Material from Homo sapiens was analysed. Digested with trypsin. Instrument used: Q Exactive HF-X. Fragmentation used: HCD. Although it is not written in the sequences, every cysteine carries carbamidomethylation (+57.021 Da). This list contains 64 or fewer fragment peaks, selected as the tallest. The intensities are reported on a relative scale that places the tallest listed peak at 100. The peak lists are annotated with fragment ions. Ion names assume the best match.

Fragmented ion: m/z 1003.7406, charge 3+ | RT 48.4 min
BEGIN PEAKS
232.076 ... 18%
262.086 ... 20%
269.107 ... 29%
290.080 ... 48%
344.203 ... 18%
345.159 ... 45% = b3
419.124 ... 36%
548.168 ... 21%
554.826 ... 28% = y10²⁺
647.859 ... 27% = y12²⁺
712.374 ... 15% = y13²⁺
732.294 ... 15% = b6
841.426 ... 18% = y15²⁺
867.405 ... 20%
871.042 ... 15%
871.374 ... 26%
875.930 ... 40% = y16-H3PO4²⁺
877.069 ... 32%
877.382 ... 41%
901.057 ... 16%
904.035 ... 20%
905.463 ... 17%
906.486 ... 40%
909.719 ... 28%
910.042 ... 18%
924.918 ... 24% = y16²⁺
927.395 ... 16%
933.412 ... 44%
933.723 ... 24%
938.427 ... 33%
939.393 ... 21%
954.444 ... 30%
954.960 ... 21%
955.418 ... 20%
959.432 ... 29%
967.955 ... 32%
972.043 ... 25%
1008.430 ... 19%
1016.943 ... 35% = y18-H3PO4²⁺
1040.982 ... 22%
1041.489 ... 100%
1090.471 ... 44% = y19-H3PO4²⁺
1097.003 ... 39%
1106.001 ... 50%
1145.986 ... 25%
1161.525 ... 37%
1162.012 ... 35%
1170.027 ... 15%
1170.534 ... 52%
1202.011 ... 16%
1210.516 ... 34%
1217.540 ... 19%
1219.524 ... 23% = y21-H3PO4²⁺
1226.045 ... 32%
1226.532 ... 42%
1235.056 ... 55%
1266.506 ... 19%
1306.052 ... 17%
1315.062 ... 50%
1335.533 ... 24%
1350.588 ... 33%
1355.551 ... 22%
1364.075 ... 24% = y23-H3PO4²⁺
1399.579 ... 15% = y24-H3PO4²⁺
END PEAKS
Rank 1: IACEEEFS[+79.9663]DS[+79.9663]EEEGEGGR[+6.0201]K[+4.0251]NSSNFK[+4.0251] (90%)
Monoisotopic mass: 3008.1967 Da
Bond coverage: 7 of 24
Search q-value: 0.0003
Protein match: Histone deacetylase 1 (HDAC1, Q13547)
Observed mass: 3008.200 Da
Order not fixed by the main ion series: I1-C3, F7-D9, G14-E15, G16-K25